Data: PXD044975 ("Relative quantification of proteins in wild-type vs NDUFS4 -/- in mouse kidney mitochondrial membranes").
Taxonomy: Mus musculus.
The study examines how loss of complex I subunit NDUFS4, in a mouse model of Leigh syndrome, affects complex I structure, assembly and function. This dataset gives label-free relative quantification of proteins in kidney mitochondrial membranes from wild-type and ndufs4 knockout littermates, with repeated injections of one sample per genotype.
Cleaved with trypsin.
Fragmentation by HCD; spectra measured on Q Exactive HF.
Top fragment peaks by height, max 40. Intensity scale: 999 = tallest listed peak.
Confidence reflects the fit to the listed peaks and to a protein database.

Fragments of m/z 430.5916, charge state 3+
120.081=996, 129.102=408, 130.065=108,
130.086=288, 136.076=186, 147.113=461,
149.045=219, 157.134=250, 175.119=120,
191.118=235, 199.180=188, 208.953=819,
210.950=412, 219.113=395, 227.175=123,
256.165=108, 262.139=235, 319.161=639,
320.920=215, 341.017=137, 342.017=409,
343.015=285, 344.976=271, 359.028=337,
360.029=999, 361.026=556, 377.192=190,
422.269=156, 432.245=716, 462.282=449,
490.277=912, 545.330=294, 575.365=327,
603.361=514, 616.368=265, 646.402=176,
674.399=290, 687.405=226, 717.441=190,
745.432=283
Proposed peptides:
#1 RYGLLAAILGDK - 0.99
Elemental formula: C59H100N16O16
Share of listed intensity explained: 50%
From protein: NADH dehydrogenase [ubiquinone] 1 alpha subcomplex subunit 10, mitochondrial (Ndufa10, Q99LC3)
Position in protein: 37-48
Taxon: Mus musculus
Measured neutral mass: 1288.753 Da
Peptide ends: one end was not made by the enzyme
Order not shown by the fragments: R1-G3
Peak assignments: {"129.102": "y(1)-H2O", "130.086": "y(1)-NH3", "136.076": "Imm-Y", "147.113": "y(1)", "256.165": "internal LAA", "262.139": "y(2)", "319.161": "y(3)", "377.192": "b(3)", "432.245": "y(4)", "462.282": "a(4)", "490.277": "b(4)", "545.330": "y(5)", "575.365": "a(5)", "603.361": "b(5)", "616.368": "y(6)", "646.402": "a(6)", "674.399": "b(6)", "687.405": "y(7)", "717.441": "a(7)", "745.432": "b(7)"}